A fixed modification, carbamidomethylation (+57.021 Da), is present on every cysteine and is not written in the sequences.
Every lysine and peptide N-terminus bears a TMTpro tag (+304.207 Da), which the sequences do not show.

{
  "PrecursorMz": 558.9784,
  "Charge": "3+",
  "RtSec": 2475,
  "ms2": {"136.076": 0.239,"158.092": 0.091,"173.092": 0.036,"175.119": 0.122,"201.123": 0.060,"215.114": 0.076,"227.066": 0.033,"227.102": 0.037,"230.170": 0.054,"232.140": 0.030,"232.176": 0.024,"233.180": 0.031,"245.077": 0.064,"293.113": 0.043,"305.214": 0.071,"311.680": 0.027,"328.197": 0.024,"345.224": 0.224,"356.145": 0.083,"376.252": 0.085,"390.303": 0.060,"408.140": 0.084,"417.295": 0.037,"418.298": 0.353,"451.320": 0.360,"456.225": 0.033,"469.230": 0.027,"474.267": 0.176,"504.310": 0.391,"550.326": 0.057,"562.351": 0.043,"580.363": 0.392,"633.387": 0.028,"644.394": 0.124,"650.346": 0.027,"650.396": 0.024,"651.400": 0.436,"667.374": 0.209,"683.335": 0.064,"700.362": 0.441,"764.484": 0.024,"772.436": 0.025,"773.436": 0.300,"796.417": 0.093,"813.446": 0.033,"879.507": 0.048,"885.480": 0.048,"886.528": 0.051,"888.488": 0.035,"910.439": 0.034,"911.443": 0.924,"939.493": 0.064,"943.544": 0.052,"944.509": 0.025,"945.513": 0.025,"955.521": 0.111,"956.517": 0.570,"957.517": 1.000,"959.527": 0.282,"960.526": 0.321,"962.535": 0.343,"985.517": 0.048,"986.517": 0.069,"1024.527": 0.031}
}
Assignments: 451.320 (y1 +K); 580.363 (y2 +Q(deam)); 651.400 (y3 +A); 764.484 (y4 +I); 879.507 (y5 +D); 650.346 (y8^2+ +QYE); 376.252 (b1 +A); 504.310 (b2 +Q); 667.374 (b3 +Y); 796.417 (b4 +E); 911.443 (b5 +D); 1024.527 (b6 +I); 562.351 (y2-H2O); 633.387 (y3-H2O); 408.140 (internal-YED); 136.076 (Imm-Y); 305.214 (tag ion)
Likeliest peptide: AQYEDIAQ(deam)K
Confidence: high, 99%
Not ruled out: none found
Mods: deamidation on Q8
Calculated monoisotopic mass: 1673.9121 Da
Intensity explained: 37%
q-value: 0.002

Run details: The biological material was derived from Mus musculus. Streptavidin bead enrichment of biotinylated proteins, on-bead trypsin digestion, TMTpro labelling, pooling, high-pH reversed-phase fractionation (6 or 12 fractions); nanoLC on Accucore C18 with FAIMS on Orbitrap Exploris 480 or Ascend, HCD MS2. The protease here was trypsin. MS/MS fragmentation: HCD.